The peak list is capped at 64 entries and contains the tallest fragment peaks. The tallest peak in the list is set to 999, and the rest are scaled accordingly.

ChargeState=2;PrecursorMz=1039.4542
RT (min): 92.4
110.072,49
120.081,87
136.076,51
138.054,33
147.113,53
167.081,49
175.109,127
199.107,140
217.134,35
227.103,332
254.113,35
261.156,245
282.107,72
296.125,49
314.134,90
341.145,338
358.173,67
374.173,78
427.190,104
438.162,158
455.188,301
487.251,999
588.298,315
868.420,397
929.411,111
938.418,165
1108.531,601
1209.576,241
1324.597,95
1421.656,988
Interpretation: DSPENNPDTPFEFTPENK
Probability correct: 99%
Mods: none | Error: +1.3 ppm | Cleavages seen: 9 of 17 | Order not shown by the fragments: D1-S2, P3-N6, P10-F13, P15-E16
Fragment matches: y1 (147.113) | y2 (261.156) | y4 (487.251) | y5 (588.298) | y9 (1108.531) | y10 (1209.576) | y11 (1324.597) | y12 (1421.656) | y16++ (938.418) | y16-H2O++ (929.411) | b3-H2O (282.107) | TP internal (199.107) | PE internal (227.103) | SPE-H2O internal (296.125) | SPE internal (314.134) | PEN internal (341.145) | PFE internal (374.173) | PENN internal (455.188) | imm(F) (120.081)

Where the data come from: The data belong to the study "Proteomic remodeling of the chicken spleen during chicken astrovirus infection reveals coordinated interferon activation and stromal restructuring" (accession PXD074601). The sample material stems from Gallus gallus. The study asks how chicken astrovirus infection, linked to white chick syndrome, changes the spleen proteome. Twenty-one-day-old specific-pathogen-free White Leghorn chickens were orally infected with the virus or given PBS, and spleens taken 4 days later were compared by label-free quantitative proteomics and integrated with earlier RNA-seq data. The sample: strain: specific-pathogen-free White Leghorn; material: spleen; time: 4 days post-infection. The sample was digested using trypsin. Tandem mass spectra were obtained on Q Exactive.